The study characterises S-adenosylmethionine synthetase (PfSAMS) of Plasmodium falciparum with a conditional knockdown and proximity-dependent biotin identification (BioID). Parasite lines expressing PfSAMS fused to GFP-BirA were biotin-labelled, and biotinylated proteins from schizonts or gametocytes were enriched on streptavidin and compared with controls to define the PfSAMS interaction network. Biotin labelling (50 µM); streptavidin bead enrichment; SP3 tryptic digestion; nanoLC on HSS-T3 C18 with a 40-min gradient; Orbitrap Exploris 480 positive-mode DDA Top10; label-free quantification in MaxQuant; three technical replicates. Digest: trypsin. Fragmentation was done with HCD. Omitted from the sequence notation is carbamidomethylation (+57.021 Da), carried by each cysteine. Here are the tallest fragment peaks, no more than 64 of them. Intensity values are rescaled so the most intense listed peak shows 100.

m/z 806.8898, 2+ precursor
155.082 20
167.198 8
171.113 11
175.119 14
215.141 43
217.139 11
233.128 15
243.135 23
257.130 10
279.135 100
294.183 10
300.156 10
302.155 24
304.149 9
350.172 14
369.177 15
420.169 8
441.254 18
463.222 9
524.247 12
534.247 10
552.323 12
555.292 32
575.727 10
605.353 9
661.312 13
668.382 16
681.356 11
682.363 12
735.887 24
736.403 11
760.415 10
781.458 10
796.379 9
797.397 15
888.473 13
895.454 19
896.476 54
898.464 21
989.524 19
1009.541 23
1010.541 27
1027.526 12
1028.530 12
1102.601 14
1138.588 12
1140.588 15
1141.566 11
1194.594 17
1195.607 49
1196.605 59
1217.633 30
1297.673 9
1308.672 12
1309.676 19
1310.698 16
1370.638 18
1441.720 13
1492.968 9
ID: IEDNNMDIINFFK
P(correct): 99%
Formula: C72H109N17O23S
Matched intensity: 24%
Cleavages seen: 9 of 12
Peak assignments:
294.18: y2
441.25: y3
555.29: y4
668.38: y5
781.46: y6
896.48: y7
1027.53: y8
1141.57: y9
1370.64: y11
243.14: b2
215.14: a2
1028.53: y8 isotope